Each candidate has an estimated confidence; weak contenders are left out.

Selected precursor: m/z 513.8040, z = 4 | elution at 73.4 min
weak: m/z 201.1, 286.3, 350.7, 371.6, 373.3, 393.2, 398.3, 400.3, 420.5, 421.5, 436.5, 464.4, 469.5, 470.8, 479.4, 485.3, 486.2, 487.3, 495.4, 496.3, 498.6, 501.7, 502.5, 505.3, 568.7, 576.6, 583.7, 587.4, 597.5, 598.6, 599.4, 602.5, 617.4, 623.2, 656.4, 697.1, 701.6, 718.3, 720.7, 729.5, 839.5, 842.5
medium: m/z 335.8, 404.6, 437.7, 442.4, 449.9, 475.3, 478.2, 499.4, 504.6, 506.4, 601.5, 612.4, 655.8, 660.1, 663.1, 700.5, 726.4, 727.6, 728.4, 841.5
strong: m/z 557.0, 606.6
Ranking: {"(+57.02)-KVNSLEIVTLLDKPNRR": "40%", "K(+57.02)VNSLEIVTLLDKPNRR": "30%"}
These differ only in where the modification sits.
Observed mass: 2051.187 Da
Peak identities (first sequence):
- y5++, 335.8
- y10+++, 404.6
- y11+++, 442.4
- y7++, 449.9
- b8++, 470.8
- b4, 486.2
- b13+++, 504.6
- y8++, 506.4
- y9++, 557.0
- b5, 599.4
- y10++, 606.6
- y16+++, 623.2
- y11++, 663.1
- a6, 700.5
- y12++, 727.6
- b7, 841.5
- b7 isotope, 842.5

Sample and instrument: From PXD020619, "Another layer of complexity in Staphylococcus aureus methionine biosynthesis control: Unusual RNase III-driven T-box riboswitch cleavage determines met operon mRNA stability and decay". Species: Staphylococcus aureus subsp. aureus str. Newman. Recorded for this sample: strain: Newman; material: cells; medium: chemically defined medium without methionine; treatment: methionine addition after methionine deprivation; dose: 10 mM methionine; time: 60 min after methionine addition; method: Orbitrap Elite, label-free. Enzyme used for proteolysis: trypsin. Fragmentation was done with CID. Fragment m/z values are accurate only to about 0.5.